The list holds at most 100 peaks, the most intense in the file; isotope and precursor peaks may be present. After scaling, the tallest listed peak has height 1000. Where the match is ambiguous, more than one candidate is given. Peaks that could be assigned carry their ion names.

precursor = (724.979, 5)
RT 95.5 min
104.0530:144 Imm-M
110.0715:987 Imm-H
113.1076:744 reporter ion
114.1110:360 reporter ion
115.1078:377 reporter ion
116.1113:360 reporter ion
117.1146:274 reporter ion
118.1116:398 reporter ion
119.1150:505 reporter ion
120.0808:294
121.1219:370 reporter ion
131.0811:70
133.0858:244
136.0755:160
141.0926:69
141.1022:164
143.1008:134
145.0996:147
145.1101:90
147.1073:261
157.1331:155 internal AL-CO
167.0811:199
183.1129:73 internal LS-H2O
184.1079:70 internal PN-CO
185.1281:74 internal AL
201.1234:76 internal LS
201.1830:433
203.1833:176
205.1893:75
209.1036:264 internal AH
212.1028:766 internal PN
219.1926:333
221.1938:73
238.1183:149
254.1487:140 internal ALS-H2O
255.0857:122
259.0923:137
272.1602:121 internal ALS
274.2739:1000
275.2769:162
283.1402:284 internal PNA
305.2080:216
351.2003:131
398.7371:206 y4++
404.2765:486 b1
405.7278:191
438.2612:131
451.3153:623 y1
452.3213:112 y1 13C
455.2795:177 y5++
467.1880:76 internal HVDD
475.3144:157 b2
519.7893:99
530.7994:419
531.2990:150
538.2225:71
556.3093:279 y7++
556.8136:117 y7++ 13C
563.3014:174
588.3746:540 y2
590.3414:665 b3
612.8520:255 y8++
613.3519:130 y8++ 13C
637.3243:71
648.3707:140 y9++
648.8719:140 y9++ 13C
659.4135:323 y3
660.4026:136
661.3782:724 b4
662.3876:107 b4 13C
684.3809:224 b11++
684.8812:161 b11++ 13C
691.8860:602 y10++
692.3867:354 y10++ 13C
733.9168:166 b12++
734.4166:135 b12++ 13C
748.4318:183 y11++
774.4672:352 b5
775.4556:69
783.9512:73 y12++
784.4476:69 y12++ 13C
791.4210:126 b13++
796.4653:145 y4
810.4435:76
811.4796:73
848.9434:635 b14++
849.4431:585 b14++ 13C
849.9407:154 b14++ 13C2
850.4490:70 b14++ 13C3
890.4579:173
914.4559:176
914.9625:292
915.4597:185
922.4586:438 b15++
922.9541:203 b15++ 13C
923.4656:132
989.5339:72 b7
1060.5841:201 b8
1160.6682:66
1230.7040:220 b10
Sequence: [+304.2054]-VADALTNAVAHVDDM[+15.9949]PNALSALSDLHAHK[+304.2054]
Reliability: 99%
Alternatives: none found
Modified residues: an iTRAQ 8-plex tag on the N-terminus, oxidation on M15 and an iTRAQ 8-plex tag on K29
Formula: C142[13C]14H254N44[15N]2O50S
Calculated monoisotopic mass: 3619.8878 Da
Matched intensity: 69%
Backbone bonds with an ion: 24 of 28
Species: Homo sapiens
Observed mass: 3619.859 Da
Stretches of unproven order: T6-N7, V9-A10, P16-N17, S23-D24

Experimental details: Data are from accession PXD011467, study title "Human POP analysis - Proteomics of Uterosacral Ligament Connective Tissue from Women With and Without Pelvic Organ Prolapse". The sample was obtained from Homo sapiens. Conditions of this sample: material: uterosacral ligament connective tissue. Digested with trypsin. The instrument in this experiment was Q Exactive.